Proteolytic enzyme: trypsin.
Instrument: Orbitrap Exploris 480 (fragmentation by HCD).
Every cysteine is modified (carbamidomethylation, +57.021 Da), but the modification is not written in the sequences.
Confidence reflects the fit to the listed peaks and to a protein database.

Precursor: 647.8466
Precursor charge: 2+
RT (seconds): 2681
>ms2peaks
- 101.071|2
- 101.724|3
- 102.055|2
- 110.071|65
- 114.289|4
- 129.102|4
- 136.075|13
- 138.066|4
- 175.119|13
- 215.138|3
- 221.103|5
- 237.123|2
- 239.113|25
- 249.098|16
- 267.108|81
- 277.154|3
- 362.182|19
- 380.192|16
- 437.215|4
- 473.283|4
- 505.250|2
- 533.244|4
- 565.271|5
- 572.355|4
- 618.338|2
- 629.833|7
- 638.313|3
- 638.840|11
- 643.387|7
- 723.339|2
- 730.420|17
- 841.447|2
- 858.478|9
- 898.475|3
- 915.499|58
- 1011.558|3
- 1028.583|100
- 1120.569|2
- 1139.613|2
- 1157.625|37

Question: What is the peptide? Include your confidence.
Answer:
- HEIGQSAVNALR | 99%

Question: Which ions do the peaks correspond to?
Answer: 1028.583 y(10)+, 267.108 b(2)+, 110.071 immonium H, 915.499 y(9)+, 1157.625 y(11)+, 239.113 a(2)+, 730.420 y(7)+, 380.192 b(3)+, 249.098 b(2)-H2O+, 175.119 y(1)+, 638.840 prec-H2O++, 858.478 y(8)+, 643.387 y(6)+, 565.271 b(5)+, 473.283 y(4)+, 572.355 y(5)+, 437.215 b(4)+, 1011.558 y(10)-NH3+, 898.475 y(9)-NH3+, 102.055 immonium E, 1139.613 y(11)-H2O+, 101.071 immonium Q, 723.339 b(7)+, 841.447 y(8)-NH3+, 1120.569 b(11)+

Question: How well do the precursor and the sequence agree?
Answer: Theory gives m/z 647.8468; the error is then -0.2 ppm.